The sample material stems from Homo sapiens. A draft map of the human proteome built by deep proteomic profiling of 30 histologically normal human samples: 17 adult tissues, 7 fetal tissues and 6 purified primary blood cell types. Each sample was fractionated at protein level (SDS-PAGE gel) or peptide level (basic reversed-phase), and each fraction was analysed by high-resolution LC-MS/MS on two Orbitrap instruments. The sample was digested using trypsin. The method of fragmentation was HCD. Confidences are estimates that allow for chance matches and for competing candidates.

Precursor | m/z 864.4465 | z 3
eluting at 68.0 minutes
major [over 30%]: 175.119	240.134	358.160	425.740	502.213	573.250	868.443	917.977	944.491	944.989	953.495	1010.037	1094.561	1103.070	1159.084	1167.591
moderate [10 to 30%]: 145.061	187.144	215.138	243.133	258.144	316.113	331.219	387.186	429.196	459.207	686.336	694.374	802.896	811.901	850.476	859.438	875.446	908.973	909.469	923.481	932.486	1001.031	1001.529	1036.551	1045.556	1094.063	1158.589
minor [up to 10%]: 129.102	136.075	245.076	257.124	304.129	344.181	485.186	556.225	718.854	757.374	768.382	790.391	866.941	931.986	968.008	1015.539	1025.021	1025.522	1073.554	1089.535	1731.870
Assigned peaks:
ion	m/z
y1 +R	175.119
y2 +R	331.219
y5 +HPE	694.374
y6 +R	850.476
y6^2	425.740
y12^2	718.854
y13^2 +V	768.382
y14^2 +S	811.901
y15^2 +L	868.443
y16^2 +V	917.977
y17^2 +A	953.495
y18^2 +I	1010.037
y19^2 +A	1045.556
y20^2 +D	1103.070
y21^2 +E	1167.591
b1 +[+43.0058]-T	145.061
b2 +I	258.144
b3 +E	387.186
b4 +D	502.213
b5 +A	573.250
b6 +I	686.336
b7 +A	757.374
y14-H2O^2	802.896
y15-H2O^2	859.438
y16-H2O^2	908.973
y16-NH3^2	909.469
y17-H2O^2	944.491
y17-NH3^2	944.989
y18-H2O^2	1001.031
y18-NH3^2	1001.529
y20-H2O^2	1094.063
y20-NH3^2	1094.561
y21-H2O^2	1158.589
y21-NH3^2	1159.084
b2-H2O	240.134
internal IE-CO	215.138
internal IE	243.133
internal ED	245.076
internal EDA	316.113
internal IED	358.160
internal IEDA	429.196
Top candidate: [+43.0058]-TIEDAIAVLSVAEEAADRHPERR [99%]
Error: +3.0 ppm
Explained intensity: 83%
From protein: Coiled-coil domain-containing protein 124 (CCDC124, Q96CT7)
Protein's organism: Homo sapiens
Neutral mass: 2590.318 Da
Order not fixed by the main ion series: A12-D17, H19-E21